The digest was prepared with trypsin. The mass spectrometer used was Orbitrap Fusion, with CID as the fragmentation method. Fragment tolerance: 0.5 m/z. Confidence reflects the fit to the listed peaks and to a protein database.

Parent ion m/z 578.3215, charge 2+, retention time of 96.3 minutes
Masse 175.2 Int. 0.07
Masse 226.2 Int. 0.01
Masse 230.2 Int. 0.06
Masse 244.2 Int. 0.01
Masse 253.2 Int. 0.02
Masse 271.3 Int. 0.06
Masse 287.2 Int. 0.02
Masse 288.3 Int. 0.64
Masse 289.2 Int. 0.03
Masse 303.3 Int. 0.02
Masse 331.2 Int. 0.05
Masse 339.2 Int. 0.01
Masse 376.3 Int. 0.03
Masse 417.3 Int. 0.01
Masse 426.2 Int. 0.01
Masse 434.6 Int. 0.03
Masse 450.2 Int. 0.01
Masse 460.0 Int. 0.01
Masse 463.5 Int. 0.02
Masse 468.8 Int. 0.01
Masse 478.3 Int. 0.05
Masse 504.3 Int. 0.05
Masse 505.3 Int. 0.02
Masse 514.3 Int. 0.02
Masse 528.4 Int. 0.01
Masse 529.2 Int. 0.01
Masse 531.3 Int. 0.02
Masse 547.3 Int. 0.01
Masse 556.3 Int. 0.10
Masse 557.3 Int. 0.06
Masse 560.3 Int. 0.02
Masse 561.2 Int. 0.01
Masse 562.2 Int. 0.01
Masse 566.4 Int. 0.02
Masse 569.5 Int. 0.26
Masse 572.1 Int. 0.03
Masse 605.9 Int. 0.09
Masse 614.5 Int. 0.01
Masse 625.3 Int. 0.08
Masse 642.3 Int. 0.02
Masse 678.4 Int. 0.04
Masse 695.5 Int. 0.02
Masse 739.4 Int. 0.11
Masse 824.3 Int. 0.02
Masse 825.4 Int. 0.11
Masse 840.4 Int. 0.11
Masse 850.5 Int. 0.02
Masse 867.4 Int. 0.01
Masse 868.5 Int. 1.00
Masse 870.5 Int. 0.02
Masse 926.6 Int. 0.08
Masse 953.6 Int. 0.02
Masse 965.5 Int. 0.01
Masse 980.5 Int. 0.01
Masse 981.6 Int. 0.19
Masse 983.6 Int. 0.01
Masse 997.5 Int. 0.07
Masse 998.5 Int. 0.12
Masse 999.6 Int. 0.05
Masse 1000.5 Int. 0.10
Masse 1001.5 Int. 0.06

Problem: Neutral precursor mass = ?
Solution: Neutral mass = 2 × (m/z − 1.00728) = 1154.628 Da.

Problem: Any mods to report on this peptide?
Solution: Yes. To be listed: a TMT 6/10/11-plex tag on the N-terminus.

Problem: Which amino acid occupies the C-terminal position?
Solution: Arginine (R)

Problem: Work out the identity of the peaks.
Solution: y1 (175.2), y2 (288.3), y4 (531.3), y5 (678.4), y6 (825.4), b1 (331.2), b2 (478.3), b3 (625.3), b4 (739.4), b5 (868.5), b6 (981.6), y2-NH3 (271.3), b5-H2O (850.5), a5 (840.4), parent-H2O++ (569.5)

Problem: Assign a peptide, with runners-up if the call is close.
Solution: [TMT6plex]-TFFNELR, 0.99